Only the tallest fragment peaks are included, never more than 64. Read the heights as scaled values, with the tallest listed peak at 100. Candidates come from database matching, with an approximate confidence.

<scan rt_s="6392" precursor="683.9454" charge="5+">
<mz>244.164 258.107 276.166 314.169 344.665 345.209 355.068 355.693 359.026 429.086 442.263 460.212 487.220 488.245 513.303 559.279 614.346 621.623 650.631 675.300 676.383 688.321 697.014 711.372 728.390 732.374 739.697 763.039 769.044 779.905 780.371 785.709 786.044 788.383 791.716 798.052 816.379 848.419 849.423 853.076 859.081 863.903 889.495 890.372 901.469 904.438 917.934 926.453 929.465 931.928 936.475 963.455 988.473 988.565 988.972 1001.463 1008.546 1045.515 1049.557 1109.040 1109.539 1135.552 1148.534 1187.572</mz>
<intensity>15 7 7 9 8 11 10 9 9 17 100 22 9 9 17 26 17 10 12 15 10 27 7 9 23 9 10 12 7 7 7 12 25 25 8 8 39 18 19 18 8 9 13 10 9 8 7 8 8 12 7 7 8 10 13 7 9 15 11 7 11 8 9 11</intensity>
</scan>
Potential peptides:
1. RSSEVEQLSQSEDHLHLLQSSPSLNTAPPTK	99%
Mods: none
Chemical formula: C144H235N43O53
Theoretical neutral mass: 3414.7015 Da
Precursor mass error: -3.2 ppm
Explained intensity: 51%
Annotation:
y(4)	442.263
b(7)	816.379
b(6)	688.321
b(5)	559.279
a(7)	788.383
y(7)	728.390
b(4)	460.212
y(5)	513.303
y(6)	614.346
b(17)^2+ isotope	988.972
b(16)^2+	931.928
y(3)	345.209
b(19)^2+ isotope	1109.539
b(21)-NH3^2+	1187.572
b(19)^3+	739.697
b(16)^3+	621.623
y(7)-H2O^2+	355.693
a(8)	901.469
b(6)^2+	344.665
b(23)^3+	859.081
b(17)^2+	988.473
b(8)	929.465
b(18)^3+	697.014
int. EQ	258.107
b(19)^2+	1109.040

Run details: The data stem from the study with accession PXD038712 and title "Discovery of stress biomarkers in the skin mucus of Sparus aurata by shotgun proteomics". Origin (species): Sparus aurata. Experimental condition: material: skin mucus; treatment: hypoxia. Digested with trypsin. Recorded on Q Exactive.